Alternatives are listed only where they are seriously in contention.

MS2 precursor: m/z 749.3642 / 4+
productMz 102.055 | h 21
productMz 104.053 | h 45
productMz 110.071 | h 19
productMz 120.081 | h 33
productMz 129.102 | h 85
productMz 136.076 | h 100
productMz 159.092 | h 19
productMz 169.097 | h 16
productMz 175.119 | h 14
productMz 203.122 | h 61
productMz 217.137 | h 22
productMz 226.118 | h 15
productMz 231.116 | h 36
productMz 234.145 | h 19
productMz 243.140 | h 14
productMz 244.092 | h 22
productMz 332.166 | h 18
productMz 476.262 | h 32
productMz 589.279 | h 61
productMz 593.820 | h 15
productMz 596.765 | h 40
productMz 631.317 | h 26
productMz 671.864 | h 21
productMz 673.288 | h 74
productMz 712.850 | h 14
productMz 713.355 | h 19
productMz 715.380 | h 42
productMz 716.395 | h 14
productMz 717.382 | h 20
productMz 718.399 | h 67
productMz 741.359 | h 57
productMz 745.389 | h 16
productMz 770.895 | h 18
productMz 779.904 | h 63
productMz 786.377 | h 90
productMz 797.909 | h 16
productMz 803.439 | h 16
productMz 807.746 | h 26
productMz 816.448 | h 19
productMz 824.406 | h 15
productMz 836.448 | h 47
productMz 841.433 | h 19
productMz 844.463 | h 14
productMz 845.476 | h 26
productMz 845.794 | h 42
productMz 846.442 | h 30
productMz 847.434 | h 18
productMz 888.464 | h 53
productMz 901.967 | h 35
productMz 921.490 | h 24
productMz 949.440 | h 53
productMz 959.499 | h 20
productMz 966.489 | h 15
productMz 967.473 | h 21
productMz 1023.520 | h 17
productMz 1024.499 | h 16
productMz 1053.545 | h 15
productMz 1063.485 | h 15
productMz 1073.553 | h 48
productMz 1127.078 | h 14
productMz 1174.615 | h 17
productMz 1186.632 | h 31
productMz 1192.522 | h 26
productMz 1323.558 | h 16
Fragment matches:
102.06  imm(E)
104.05  imm(M)
129.10  y1-18
136.08  imm(Y)
234.15  y2
244.09  internal NE
589.28  y5
593.82  y10^2
596.77  b10^2
671.86  y12^2
673.29  b6
715.38  y13^2
717.38  y6
770.90  y14-18^2
779.90  y14^2
786.38  b7
836.45  y15^2
901.97  y16^2
949.44  b8
959.50  y8
966.49  y17^2
1023.52  y18^2
1063.49  b9
1073.55  y9
1186.63  y10
1192.52  b10
1323.56  b11
Proposed peptide: TREGNDLYNEMIESGVINLEKPEESK (99%)
Modifications: none; Elemental formula: C126H204N34O48S; Precursor mass error: -0.4 ppm; Bond coverage: 15 of 25; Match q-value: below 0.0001; Organism: Akkermansia muciniphila; Observed mass: 2993.428 Da

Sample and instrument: Species: Akkermansia muciniphila ATCC BAA-835. Recorded for this sample: strain: MucT (ATCC BAA-835); material: cells; medium: basal medium; treatment: vehicle control; time: 21 h. Proteolytic enzyme: trypsin. Instrument = Orbitrap Exploris 480; fragmentation = HCD.